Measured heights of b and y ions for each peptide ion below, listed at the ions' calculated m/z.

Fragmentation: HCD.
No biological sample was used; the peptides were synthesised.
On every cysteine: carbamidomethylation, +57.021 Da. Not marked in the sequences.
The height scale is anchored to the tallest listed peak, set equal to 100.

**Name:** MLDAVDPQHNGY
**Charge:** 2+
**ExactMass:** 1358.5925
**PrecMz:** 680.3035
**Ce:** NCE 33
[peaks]
182.081 ... 6% y1 | 239.103 ... 3% y2 | 245.132 ... 34% b2 | 353.146 ... 3% y3 | 358.162 ... 3% y6 2+ | 360.159 ... 74% b3
431.196 ... 24% b4 | 490.204 ... 63% y4 | 530.264 ... 2% b5 | 618.263 ... 5% y5 | 645.291 ... 2% b6 | 715.316 ... 100% y6
830.343 ... 29% y7 | 929.411 ... 11% y8 | 1000.448 ... 10% y9 | 1115.475 ... 20% y10 | 1228.559 ... 3% y11
//

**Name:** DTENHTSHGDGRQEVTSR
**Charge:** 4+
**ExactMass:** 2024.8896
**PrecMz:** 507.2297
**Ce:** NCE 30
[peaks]
175.119 ... 3% y1 | 217.082 ... 26% b2 | 346.124 ... 2% b3 | 363.199 ... 8% y3 | 414.538 ... 28% y11 3+ | 443.548 ... 2% y12 3+
461.686 ... 7% b8 2+ | 462.267 ... 4% y4 | 466.749 ... 100% y8 2+ | 477.231 ... 18% y13 3+ | 522.217 ... 3% b14 3+ | 522.917 ... 38% y14 3+
524.263 ... 12% y9 2+ | 552.773 ... 80% y10 2+ | 560.931 ... 52% y15 3+ | 603.946 ... 88% y16 3+ | 621.303 ... 25% y11 2+ | 637.628 ... 11% y17 3+
664.819 ... 37% y12 2+ | 715.343 ... 36% y13 2+ | 719.368 ... 3% y6 | 783.872 ... 11% y14 2+ | 785.306 ... 6% b7
//

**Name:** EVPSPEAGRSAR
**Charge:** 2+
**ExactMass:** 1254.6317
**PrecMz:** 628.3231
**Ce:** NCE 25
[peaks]
175.119 ... 6% y1 | 229.118 ... 6% b2 | 309.178 ... 5% y6 2+ | 505.749 ... 29% b10 2+ | 514.268 ... 100% y10 2+ | 563.802 ... 75% y11 2+
617.348 ... 8% y6 | 843.443 ... 4% y8 | 1010.490 ... 3% b10 | 1027.528 ... 10% y10 | 1081.527 ... 7% b11
//

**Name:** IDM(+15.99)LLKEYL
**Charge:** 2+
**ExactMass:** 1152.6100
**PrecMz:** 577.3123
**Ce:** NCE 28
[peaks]
132.102 ... 76% y1 | 229.118 ... 53% b2 | 295.165 ... 51% y2 | 365.712 ... 3% b6 2+ | 376.154 ... 100% b3 | 424.208 ... 5% y3
430.233 ... 13% b7 2+ | 463.257 ... 19% y7 2+ | 489.238 ... 63% b4 | 511.765 ... 9% b8 2+ | 520.770 ... 9% y8 2+ | 552.303 ... 84% y4
602.322 ... 29% b5 | 665.387 ... 71% y5 | 730.417 ... 13% b6 | 778.471 ... 53% y6 | 859.459 ... 87% b7 | 925.506 ... 49% y7
1022.523 ... 58% b8 | 1040.533 ... 82% y8
//

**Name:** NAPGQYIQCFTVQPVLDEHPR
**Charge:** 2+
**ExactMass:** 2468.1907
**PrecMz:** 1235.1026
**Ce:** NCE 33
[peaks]
175.119 ... 12% y1 | 186.087 ... 9% b2 | 272.172 ... 41% y2 | 283.140 ... 79% b3 | 409.231 ... 31% y3 | 468.220 ... 2% b5
538.273 ... 69% y4 | 631.283 ... 9% b6 | 653.300 ... 20% y5 | 744.367 ... 9% b7 | 766.384 ... 16% y6 | 865.453 ... 3% y7
962.505 ... 100% y8 | 1090.564 ... 41% y9 | 1142.563 ... 13% y19 2+ | 1189.632 ... 23% y10 | 1290.680 ... 36% y11 | 1437.749 ... 25% y12
1597.779 ... 27% y13 | 1725.838 ... 26% y14 | 1838.922 ... 10% y15
//